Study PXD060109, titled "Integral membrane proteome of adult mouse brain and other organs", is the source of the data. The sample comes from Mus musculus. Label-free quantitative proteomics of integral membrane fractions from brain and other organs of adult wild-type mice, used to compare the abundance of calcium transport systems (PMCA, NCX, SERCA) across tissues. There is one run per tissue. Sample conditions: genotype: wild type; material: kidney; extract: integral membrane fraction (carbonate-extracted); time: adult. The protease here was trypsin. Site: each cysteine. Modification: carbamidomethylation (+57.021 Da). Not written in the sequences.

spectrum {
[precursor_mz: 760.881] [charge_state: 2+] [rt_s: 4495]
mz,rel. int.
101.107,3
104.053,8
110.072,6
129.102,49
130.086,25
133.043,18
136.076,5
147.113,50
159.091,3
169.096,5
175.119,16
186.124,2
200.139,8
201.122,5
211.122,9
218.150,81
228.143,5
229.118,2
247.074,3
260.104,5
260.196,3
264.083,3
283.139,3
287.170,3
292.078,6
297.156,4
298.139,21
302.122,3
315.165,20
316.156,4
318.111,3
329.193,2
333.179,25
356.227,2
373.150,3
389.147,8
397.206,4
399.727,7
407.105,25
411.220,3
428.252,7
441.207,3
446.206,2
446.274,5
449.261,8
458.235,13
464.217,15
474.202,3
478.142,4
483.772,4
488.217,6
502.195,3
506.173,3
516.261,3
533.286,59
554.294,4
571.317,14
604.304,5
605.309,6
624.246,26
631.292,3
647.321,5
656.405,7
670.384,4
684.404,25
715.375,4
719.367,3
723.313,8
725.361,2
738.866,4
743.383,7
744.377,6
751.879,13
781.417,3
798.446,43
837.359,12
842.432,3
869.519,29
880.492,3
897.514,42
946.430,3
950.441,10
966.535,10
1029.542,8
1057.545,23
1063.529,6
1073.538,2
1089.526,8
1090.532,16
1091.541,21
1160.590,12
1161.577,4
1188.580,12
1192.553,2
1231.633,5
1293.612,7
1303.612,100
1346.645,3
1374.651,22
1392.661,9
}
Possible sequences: {"ARTELLNVCMDAK": 0.99}
PTMs: only the fixed ones | Formula: C62H109N19O21S2 | Calculated mass: 1519.7487 Da | Explained intensity: 72% | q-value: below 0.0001 | Protein: Folate receptor alpha (Folr1, P35846) | Taxon: Mus musculus | Observed mass: 1519.747 Da | Residues the ladder does not order: none
Fragment assignments: 101.107 immonium K; 104.053 immonium M; 129.102 y1-18; 130.086 y1-17; 133.043 immonium C(cam); 147.113 y1; 200.139 y2-18; 201.122 y2-17; 211.122 b2-17; 218.150 y2; 228.143 b2; 247.074 internal MD; 260.104 internal VC; 264.083 internal CM-28; 292.078 internal CM; 315.165 y3-18; 318.111 internal MDA; 329.193 b3; 333.179 y3; 399.727 b7(2+); 407.105 internal CMD; 441.207 b4-17; 446.206 y4-18; 449.261 b8(2+); 458.235 b4; 464.217 y4; 478.142 internal CMDA; 506.173 internal VCMD; 554.294 b5-17; 571.317 b5; 624.246 y5; 656.405 a6; 684.404 b6; 723.313 y6; 725.361 y12(2+); 751.879 parent-18(2+); 781.417 b7-17; 798.446 b7; 837.359 y7; 869.519 a8; 880.492 b8-17; 897.514 b8; 950.441 y8; 1057.545 b9; 1063.529 y9; 1160.590 a10; 1188.580 b10; 1293.612 y11; 1303.612 b11; 1346.645 a12; 1374.651 b12